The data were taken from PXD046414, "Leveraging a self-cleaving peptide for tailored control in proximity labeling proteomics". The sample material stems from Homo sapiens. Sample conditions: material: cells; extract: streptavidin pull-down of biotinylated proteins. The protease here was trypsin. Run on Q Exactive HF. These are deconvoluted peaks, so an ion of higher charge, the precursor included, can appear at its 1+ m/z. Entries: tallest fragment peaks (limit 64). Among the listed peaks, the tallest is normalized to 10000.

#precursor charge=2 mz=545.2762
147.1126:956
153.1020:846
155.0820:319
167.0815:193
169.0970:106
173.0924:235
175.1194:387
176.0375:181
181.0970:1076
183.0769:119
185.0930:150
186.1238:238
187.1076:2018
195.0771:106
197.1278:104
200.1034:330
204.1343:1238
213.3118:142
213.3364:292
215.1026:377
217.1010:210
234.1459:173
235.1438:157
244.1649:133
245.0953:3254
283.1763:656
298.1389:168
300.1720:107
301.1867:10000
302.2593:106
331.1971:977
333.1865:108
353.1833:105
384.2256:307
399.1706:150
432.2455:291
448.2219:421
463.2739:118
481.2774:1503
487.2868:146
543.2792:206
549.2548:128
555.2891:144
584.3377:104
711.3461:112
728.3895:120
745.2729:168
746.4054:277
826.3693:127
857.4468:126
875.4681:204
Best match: DVESVQTPSK
Match probability: 0.99
Mods: none | Monoisotopic mass: 1088.5350 Da | Explained intensity: 18% | Backbone bonds with an ion: 6 of 9 | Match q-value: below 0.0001 | Protein match: Proliferation marker protein Ki-67 (MKI67, P46013) | Measured neutral mass: 1088.538 Da
Fragment assignments: y1 147.1126, y2 234.1459, y3 331.1971, y4 432.2455, y7 746.4054, b2 215.1026, y5-NH3 543.2792, y7-H2O 728.3895, a2 187.1076